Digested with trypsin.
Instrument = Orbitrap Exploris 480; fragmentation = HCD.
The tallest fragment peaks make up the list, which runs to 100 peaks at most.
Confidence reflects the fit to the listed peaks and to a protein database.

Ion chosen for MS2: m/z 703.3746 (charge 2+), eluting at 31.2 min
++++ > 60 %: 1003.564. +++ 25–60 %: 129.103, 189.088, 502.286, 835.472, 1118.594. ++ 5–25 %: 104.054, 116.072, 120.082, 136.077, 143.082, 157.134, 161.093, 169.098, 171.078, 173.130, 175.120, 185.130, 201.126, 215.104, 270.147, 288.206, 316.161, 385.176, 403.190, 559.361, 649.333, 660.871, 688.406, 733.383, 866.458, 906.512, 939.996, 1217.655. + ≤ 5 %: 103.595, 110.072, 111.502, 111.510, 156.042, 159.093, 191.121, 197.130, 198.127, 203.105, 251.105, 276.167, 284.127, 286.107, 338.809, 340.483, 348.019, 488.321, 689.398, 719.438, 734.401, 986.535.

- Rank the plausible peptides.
  STVDPAFEALVTR, 99%

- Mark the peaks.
  175.120 [y1], 276.167 [y2], 488.321 [y4], 559.361 [y5], 688.406 [y6], 835.472 [y7], 906.512 [y8], 1003.564 [y9], 502.286 [y9 2+], 1118.594 [y10], 1217.655 [y11], 189.088 [b2], 403.190 [b4], 986.535 [y9-NH3], 171.078 [b2-H2O], 270.147 [b3-H2O], 385.176 [b4-H2O], 161.093 [a2], 157.134 [int(AL-CO)], 169.098 [int(PA)], 173.130 [int(TV-CO)], 185.130 [int(AL)], 201.126 [int(TV)], 215.104 [int(VD)], 284.127 [int(DPA)], 120.082 [imm. F]

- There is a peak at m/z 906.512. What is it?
  The peak at m/z 906.512 comes from y8, that is, the last 8 residues (AFEALVTR), charge 1+.